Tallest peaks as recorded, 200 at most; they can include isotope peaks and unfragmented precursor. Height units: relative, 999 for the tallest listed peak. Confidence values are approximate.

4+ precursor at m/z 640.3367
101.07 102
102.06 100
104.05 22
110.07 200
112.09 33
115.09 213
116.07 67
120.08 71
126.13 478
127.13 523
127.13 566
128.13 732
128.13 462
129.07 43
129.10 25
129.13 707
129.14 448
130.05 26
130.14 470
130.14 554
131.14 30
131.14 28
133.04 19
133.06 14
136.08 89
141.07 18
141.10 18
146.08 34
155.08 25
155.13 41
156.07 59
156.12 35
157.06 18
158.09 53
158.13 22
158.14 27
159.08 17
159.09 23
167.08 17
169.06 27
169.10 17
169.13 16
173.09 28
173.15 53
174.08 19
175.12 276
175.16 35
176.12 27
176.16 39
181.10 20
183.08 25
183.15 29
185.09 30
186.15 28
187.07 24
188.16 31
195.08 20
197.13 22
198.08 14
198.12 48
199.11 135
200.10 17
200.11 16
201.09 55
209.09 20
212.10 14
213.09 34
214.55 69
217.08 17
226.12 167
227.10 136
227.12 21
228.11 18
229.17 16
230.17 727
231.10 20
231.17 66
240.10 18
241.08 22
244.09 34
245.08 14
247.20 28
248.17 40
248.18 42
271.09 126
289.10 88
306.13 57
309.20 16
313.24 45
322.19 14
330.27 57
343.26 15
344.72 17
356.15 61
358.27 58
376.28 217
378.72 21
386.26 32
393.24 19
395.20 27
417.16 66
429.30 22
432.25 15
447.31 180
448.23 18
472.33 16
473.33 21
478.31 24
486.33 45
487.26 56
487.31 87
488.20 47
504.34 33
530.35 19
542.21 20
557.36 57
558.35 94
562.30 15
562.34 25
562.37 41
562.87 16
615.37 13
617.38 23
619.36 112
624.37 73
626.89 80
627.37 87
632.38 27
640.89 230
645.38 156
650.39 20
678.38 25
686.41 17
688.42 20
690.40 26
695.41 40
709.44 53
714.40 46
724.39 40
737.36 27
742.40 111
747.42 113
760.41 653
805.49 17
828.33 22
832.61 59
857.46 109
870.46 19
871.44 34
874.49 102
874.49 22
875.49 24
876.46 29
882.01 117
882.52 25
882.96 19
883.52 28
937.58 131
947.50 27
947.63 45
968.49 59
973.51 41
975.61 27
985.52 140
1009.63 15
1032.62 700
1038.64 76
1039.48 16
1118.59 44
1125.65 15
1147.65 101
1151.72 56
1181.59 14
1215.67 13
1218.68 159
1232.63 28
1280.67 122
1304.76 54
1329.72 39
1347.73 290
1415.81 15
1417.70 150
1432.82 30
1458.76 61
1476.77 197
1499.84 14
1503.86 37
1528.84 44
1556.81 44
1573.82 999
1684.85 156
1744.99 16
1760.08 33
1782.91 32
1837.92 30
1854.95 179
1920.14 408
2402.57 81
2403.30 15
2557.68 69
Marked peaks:
101.07	imm Q
102.06	imm E
112.09	imm R-17
126.13	reporter
127.13	reporter
127.13	reporter
128.13	reporter
128.13	reporter
129.13	reporter
129.14	reporter
130.14	reporter
130.14	reporter
131.14	reporter
131.14	reporter
141.07	int. AS-18
158.09	y1-17
159.08	int. AS
159.09	imm W
173.09	int. EA-28
175.12	y1
176.12	y1 iso1
183.08	int. EA-18
185.09	int. DP-28
187.07	int. AD
198.12	int. PQ-28
199.11	int. PE-28
200.11	int. PE-28 iso1
201.09	int. EA
209.09	int. PE-18
213.09	int. DP
226.12	int. PQ
227.10	int. PE
227.12	int. PQ iso1
228.11	int. PE iso1
230.17	cleaved tag
231.17	cleaved tag iso1
244.09	int. ADG
330.27	a1
356.15	int. PEE
358.27	b1
448.23	y3
487.31	b2
530.35	a3
542.21	int. PEEAD
558.35	b3
617.38	a4
627.37	b4-18
645.38	b4
742.40	b5-18
760.41	b5
805.49	y4
857.46	b6
968.49	b7-17
985.52	b7
1032.62	y7
1147.65	y8
1218.68	y9
1329.72	y10-18
1347.73	y10
1458.76	y11-18
1476.77	y11
1556.81	y12-17
1573.82	y12
1684.85	y13-17
Leading candidate: [+229.1629]-KEASDPQPEEADGGLK[+229.1629]SWR
Confidence in the match: almost certain, 99%
Modified residues: a TMT 6/10/11-plex tag on the N-terminus and a TMT 6/10/11-plex tag on K16
Formula: C105[13C]8H178N28[15N]2O37
Error: -0.1 ppm
Protein: F-actin-capping protein subunit alpha-1 (CAPZA1, P52907)
Protein positions: 103-121
Species: Homo sapiens
Order not fixed by the main ion series: G13-L15, S17-W18

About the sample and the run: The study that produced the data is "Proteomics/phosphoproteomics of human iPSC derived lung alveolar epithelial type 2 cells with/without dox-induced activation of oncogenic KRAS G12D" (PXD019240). Organism: Homo sapiens. Sample details: strain: iPSC line with NKX2-1 GFP and SFTPC tdTomato reporters; material: iPSC-derived alveolar epithelial type 2 cells; genotype: doxycycline-inducible KRAS G12D in AAVS1; extract: whole proteome; tmt mix: doxycycline vs vehicle. Proteolysis: trypsin. Instrument: Q Exactive HF-X. Processing: isotope clusters collapsed and converted to charge 1; other peaks left as measured.